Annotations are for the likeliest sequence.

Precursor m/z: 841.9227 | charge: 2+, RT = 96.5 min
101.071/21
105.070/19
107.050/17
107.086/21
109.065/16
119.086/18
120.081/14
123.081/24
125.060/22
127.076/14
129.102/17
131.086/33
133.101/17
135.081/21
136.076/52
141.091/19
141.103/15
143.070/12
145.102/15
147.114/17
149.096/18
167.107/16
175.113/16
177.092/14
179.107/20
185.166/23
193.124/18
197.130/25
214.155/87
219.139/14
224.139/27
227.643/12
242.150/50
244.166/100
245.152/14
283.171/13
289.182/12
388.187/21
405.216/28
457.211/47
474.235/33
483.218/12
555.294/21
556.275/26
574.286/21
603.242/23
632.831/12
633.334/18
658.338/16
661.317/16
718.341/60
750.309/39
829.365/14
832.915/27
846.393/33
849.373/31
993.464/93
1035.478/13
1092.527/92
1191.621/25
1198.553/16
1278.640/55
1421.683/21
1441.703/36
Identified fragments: 147.11 y1; 244.17 y2; 574.29 y5; 661.32 y6; 718.34 y7; 846.39 y8; 993.46 y9; 1092.53 y10; 1191.62 y11; 1278.64 y12; 1441.70 y13; 242.15 b2; 405.22 b3; 129.10 y1-H2O; 556.28 y5-H2O; 829.37 y8-NH3; 224.14 b2-H2O; 388.19 b3-NH3; 474.24 b4-H2O; 1421.68 b13-H2O; 101.07 a1; 214.16 a2; 832.92 prec-H2O 2+; 120.08 Imm-F; 136.08 Imm-Y
Sequence: QLYSVVFQGSQSDPK
Probability: 99%
PTMs: none | Formula: C75H115N19O25 | Calculated mass: 1681.8312 Da | Share of listed intensity explained: 57% | Bonds covered: 11 of 14 | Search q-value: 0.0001 | Protein's organism: Saccharomyces cerevisiae | Measured neutral mass: 1681.831 Da | Stretches of unproven order: Q1-L2, Q11-D13

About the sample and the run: The sample was obtained from Saccharomyces cerevisiae. Mitochondria solubilised in digitonin for blue-native PAGE slices, or in Laemmli buffer for SDS-PAGE sections; in-gel tryptic digestion; nano-LC C18 reversed phase; Orbitrap Exploris 480, positive mode, data-dependent HCD MS/MS, label-free. Sample conditions: material: mitochondria. Peptides were produced with trypsin as the protease. The spectra were recorded on Orbitrap Exploris 480.